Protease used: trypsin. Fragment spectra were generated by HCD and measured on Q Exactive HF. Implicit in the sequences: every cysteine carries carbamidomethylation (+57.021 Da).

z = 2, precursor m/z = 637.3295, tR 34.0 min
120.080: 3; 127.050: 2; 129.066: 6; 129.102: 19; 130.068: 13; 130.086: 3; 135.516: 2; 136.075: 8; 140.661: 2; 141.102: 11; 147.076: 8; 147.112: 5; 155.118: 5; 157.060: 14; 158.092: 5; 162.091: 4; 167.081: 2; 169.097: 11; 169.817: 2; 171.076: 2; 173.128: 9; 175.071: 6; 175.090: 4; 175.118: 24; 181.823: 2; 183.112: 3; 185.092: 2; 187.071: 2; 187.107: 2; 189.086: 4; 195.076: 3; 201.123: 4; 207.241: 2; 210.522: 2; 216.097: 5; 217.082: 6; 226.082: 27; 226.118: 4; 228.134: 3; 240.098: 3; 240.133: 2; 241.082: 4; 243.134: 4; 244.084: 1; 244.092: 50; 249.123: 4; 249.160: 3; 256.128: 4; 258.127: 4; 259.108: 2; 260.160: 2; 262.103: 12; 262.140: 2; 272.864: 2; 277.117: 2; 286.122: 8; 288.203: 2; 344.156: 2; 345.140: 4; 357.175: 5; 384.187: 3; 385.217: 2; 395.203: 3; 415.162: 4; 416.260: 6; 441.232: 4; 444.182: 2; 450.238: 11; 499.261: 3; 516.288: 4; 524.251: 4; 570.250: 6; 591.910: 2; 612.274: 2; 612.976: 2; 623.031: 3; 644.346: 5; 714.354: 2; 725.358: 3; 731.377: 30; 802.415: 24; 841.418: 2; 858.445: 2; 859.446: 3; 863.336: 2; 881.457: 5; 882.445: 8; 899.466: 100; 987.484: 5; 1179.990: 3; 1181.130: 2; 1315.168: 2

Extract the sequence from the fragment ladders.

The precursor appears at m/z 637.3295 with charge 2+; its neutral mass is 1272.644 Da.

Here is the y series, read from the C-terminus and starting from water plus a proton (19.018):
y1 175.118: +156.100 = R
y2 288.203: +113.085 = L/I
y4 516.288: +228.085 = a gap that fits M + P, or N + N (order open)
y5 644.346: +128.058 = Q
y6 731.377: +87.031 = S
y7 802.415: +71.038 = A
y8 899.466: +97.051 = P
Delta (MH+ - last y): 374.19 = a stretch of undetermined residues

b ions: N-terminus first, starting mass one proton (1.007):
b2 175.071: +174.064 = maybe S + S
b3 262.103: +87.032 = S

Given the precursor mass, the b ion at 262.103 and the y ion at 899.466 break bonds that are 113.09 apart: L/I

That gives {174.064}SLPASQ{228.085}LR; these steps do not settle the rest. I and L are not distinguished.

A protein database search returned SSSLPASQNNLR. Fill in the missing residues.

SS accounts for the 174.064 gap (calc. 174.064).
NN accounts for the 228.085 gap (calc. 228.086).
Calculated mass 1272.642 Da; observed 1272.644 Da.

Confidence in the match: secure, 99%
What each peak is:
  141.10 internal PA-CO
  147.08 a2
  157.06 b2-H2O
  158.09 y1-NH3
  169.10 internal PA
  173.13 internal SL-CO
  175.07 b2
  175.12 y1
  183.11 internal SL-H2O
  201.12 internal SL
  216.10 internal SQ
  228.13 internal NL
  244.09 b3-H2O
  256.13 internal PAS
  262.10 b3
  288.20 y2
  357.18 b4-H2O
  384.19 internal PASQ
  385.22 y3-NH3
  441.23 y8-H2O(2+)
  444.18 internal SQNN
  450.24 y8(2+)
  499.26 y4-NH3
  516.29 y4
  612.27 internal PASQNN
  644.35 y5
  714.35 y6-NH3
  731.38 y6
  802.42 y7
  881.46 y8-H2O
  882.45 y8-NH3
  899.47 y8